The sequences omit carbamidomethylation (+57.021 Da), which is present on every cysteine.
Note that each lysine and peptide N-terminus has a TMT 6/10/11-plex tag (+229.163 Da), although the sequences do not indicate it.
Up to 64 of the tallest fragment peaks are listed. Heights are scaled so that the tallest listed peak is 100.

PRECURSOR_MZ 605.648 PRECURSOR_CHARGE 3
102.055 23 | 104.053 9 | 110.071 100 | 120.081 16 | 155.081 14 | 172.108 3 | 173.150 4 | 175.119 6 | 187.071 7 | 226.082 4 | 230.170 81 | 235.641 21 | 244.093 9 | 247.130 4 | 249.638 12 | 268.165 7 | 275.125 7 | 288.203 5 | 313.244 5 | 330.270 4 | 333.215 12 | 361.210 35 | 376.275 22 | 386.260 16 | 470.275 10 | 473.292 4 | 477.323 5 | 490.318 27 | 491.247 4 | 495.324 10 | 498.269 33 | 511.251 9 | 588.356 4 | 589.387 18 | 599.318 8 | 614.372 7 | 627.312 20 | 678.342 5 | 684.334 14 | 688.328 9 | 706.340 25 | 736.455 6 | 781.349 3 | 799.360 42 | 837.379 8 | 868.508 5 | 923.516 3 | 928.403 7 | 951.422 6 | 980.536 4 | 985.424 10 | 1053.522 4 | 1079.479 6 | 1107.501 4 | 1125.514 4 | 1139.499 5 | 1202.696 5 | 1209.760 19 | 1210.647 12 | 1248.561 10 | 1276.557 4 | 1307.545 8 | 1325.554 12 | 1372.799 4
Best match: TCNTMNQFVNK [0.99]
Mods: only the fixed ones
Monoisotopic mass: 1813.9221 Da
Share of listed intensity explained: 31%
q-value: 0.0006
Protein match: COP9 signalosome complex subunit 6 (COPS6, Q7L5N1)
Position in protein: 298-308
Organism: Homo sapiens
Residues whose order the peaks leave open: T1-C2
Fragment annotation:
104.053	M immonium
120.081	F immonium
230.170	tag ion
376.275	y1
473.292	y2-NH3
490.318	y2
491.247	b2
589.387	y3
678.342	a4
688.328	b4-H2O
706.340	b4
736.455	y4
837.379	b5
951.422	b6
1079.479	b7
1210.647	y8

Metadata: The biological material was derived from Homo sapiens. Recorded for this sample: material: esophageal biopsy; multiplexed: Barrett's esophagus, paired adjacent normal and non-Barrett's control biopsies. Proteins were cut into peptides with trypsin. What were the spectra measured on? Q Exactive HF-X. Processing: isotope clusters collapsed and converted to charge 1; other peaks left as measured.